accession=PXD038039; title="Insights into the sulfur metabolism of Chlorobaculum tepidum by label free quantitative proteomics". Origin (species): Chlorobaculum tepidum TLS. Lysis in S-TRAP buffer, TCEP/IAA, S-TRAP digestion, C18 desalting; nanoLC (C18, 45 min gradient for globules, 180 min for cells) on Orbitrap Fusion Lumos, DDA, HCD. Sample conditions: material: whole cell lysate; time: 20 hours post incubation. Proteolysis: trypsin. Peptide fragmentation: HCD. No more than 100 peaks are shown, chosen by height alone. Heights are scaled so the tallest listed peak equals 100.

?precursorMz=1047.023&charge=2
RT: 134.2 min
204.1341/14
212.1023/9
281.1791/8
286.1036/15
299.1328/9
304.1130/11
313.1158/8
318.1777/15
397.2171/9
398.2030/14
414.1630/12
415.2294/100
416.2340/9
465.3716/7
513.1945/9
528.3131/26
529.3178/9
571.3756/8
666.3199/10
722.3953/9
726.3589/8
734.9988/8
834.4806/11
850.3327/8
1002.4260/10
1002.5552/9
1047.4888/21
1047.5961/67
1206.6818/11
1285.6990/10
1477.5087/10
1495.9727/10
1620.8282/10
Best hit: TGGTDFTGALISDETVLPNGK
Chance of being right: 90%
PTMs: none
Theoretical neutral mass: 2092.0324 Da
Intensity explained: 47%
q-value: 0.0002
Source protein: Pentapeptide repeat family protein (CT0918, Q8KDX6)
Residues: 142-162
Peak labels: 415.2294 [y4+] | 528.3131 [y5+] | 318.1777 [y3+] | 398.2030 [y4-NH3+] | 204.1341 [y2+] | 414.1630 [b5-H2O+] | 1285.6990 [y12+] | 529.3178 [y5+ iso1] | 299.1328 [b4-H2O+] | 397.2171 [y4-H2O+] | 416.2340 [y4+ iso1] | 212.1023 [int(PN)]